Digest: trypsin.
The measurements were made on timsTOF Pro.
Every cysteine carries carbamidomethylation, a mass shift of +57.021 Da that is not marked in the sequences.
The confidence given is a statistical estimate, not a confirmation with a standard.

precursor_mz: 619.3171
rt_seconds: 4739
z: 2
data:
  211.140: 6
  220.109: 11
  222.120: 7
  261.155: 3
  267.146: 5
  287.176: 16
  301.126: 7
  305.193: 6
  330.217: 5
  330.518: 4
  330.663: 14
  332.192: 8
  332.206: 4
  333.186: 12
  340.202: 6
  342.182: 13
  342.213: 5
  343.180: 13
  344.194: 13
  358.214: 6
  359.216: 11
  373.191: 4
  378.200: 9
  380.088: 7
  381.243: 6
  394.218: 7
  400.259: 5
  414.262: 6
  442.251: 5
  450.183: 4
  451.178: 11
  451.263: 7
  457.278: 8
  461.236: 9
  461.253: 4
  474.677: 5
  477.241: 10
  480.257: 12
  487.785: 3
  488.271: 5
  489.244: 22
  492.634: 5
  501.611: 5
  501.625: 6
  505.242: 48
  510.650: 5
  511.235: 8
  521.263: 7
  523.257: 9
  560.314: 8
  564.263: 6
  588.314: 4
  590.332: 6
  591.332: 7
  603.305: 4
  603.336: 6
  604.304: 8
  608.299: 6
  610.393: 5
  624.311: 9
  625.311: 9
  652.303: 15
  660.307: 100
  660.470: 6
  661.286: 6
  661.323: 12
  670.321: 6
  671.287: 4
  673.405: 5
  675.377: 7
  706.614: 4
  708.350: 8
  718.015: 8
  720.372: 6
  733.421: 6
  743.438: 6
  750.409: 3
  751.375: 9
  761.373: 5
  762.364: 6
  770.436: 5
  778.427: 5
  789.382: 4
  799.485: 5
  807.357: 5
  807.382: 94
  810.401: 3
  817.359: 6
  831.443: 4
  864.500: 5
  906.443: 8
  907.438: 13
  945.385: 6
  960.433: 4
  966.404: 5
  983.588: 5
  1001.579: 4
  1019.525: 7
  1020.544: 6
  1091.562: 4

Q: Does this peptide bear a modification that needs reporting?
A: No, none.

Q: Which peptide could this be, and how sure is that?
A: FALVFPLMYH
Confidence: 99%

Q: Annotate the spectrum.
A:
- y2-H2O, 301.126
- b3, 332.192
- int PLM, 342.182
- int VFP, 344.194
- int LVFP, 457.278
- int FPLM, 489.244
- int PLMY, 505.242
- b5-H2O, 560.314
- y5, 660.307
- b6, 675.377
- y6, 807.382
- y7, 906.443
- y8, 1019.525

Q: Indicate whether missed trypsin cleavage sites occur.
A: None.

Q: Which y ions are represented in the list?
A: y5, y6, y7 and y8.

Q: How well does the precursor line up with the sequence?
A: The theoretical m/z is 619.3255, which gives an error of -13.6 ppm.